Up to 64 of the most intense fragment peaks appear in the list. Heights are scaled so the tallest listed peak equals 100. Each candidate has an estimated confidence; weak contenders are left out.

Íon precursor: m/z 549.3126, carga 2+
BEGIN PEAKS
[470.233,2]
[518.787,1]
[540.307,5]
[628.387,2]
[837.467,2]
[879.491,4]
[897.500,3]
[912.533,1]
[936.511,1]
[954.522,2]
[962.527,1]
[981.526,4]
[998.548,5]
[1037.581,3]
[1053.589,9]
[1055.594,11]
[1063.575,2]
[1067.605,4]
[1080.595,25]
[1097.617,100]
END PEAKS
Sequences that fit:
1. SPREPRRTV, probability 0.90
Chemical formula: C45H80N18O14
Explained intensity: 61%
Bonds covered: 2 of 8
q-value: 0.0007
Source protein: Zinc finger CCCH domain-containing protein 3 (ZC3H3, Q8IXZ2)
Protein's organism: Homo sapiens
Precursor neutral mass: 1096.611 Da
Order taken from the database: S1-E4, P5-R7, T8-V9
Fragment annotation: 470.233 is b4 | 540.307 is prec-H2O^2+ | 628.387 is y5 | 879.491 is b7 | 962.527 is b8-H2O | 1097.617 is prec

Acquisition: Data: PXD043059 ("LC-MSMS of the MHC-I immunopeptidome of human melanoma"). Sample source (organism): Homo sapiens. Recorded for this sample: extract: MHC class I immunoprecipitated peptides. The workflow contained no protease digestion step. Data acquired on orbitrap.